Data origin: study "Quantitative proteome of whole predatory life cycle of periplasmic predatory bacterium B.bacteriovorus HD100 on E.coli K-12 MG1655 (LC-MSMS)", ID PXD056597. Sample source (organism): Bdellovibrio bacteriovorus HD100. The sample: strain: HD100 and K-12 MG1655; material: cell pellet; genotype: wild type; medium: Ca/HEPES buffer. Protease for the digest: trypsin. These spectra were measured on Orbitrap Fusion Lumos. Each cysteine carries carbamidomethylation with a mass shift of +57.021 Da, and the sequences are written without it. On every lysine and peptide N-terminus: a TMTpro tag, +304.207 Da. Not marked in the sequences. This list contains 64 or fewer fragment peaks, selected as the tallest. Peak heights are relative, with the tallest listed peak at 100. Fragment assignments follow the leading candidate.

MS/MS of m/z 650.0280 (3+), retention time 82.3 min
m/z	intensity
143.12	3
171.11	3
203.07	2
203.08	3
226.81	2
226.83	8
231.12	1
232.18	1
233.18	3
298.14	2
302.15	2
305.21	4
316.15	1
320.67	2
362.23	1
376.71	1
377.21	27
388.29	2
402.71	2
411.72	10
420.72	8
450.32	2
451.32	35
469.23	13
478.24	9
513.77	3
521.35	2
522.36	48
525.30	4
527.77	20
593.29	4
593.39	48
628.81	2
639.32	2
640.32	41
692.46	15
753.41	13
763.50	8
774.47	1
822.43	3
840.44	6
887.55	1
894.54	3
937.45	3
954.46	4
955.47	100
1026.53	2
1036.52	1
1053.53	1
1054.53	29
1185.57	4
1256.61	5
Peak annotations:
143.12: AV-CO internal
171.11: AV internal
203.07: SD internal
203.08: MA internal
231.12: VM internal
298.14: DLS-H2O internal
302.15: VMA internal
305.21: intact tag
316.15: DLS internal
362.23: b1
451.32: y1
522.36: y2
525.30: b2
593.39: y3
640.32: b3
692.46: y4
753.41: b4
763.50: y5
822.43: b5-H2O
840.44: b5
894.54: y6
937.45: b6-H2O
955.47: b6
1026.53: a7
1036.52: b7-H2O
1054.53: b7
1185.57: b8
1256.61: b9
Suggested sequence: GYDLSDVMAVAAK (0.99)
Formula: C74[13C]14H144N16[15N]4O26S | Calculated mass: 1947.0632 Da | Precursor error: -0.6 ppm | Share of listed intensity explained: 75% | Bonds covered: 12 of 12 | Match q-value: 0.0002 | From protein: D-alanyl-D-alanine carboxypeptidase (Bd3459, Q6MHT0) | Residues: 325-337 | Order not fixed by the main ion series: none